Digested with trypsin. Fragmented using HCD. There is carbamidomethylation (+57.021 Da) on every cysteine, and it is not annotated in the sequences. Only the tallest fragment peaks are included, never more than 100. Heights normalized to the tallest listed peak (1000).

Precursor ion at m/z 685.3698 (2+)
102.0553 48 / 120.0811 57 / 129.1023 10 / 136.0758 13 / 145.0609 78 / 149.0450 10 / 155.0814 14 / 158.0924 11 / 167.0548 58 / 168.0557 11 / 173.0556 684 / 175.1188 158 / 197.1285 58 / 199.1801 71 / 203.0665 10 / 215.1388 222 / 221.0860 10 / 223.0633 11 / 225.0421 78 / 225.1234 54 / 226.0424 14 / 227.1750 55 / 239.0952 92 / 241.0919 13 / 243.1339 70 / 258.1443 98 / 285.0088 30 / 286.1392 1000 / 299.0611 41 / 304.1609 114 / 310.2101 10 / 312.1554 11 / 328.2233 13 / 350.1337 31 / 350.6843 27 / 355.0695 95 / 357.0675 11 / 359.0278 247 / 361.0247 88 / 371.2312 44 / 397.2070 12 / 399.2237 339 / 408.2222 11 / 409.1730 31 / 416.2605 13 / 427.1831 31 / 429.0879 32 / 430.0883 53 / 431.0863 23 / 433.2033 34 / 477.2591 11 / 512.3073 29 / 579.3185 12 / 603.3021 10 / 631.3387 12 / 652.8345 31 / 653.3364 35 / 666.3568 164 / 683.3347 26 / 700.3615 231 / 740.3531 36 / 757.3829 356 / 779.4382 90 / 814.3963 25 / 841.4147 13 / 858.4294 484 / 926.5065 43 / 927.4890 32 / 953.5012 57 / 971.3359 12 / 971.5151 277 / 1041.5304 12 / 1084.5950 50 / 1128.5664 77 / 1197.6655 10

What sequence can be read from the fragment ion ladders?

Converting the precursor at m/z 685.3698 (2+) to neutral mass gives 1368.725 Da.

Beginning at water plus a proton (19.018), read the y ions from the C-terminus:
y1 175.1188: +156.1010 = R
y2 304.1609: +129.0421 = E
y3 433.2033: +129.0424 = E
y? 700.3615: +267.1582 = a gap that this step does not resolve
y? 757.3829: +57.0214 = G
y? 858.4294: +101.0465 = T
y? 971.5151: +113.0857 = L/I
y? 1084.5950: +113.0799 = L/I
From the last y ion to the whole peptide (MH+): 285.14 = possibly E + R, or V + W

b ions: N-terminus first, starting mass one proton (1.007):
b? 173.0556: +172.0483 = possibly D + G
b? 286.1392: +113.0836 = L/I
b? 399.2237: +113.0845 = L/I
b? 512.3073: +113.0836 = L/I

So far the sequence reads [172.0483 Da]LLLTG[267.1582 Da]EER, with masses in place of the unread parts. L is written for L/I.

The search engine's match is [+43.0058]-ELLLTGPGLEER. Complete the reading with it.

Gap 172.0483 -> [+43.0058]-E (172.048)
Gap 267.1582 -> PGL (267.158)
The peptide's calculated mass is 1368.725 Da.

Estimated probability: 99%
What each peak is:
175.1188: y1
304.1609: y2
433.2033: y3
700.3615: y6
350.6843: y6(2+)
757.3829: y7
858.4294: y8
971.5151: y9
1084.5950: y10
173.0556: b1
286.1392: b2
399.2237: b3
512.3073: b4
158.0924: y1-17
683.3347: y6-17
740.3531: y7-17
953.5012: y9-18
477.2591: y9-18(2+)
145.0609: a1
258.1443: a2
371.2312: a3
155.0814: internal-GP
197.1285: internal-LT-18
199.1801: internal-LL-28
215.1388: internal-LT
225.1234: internal-LE-18
227.1750: internal-LL
243.1339: internal-LE
310.2101: internal-LLT-18
328.2233: internal-LLT
397.2070: internal-PGLE
102.0553: imm. E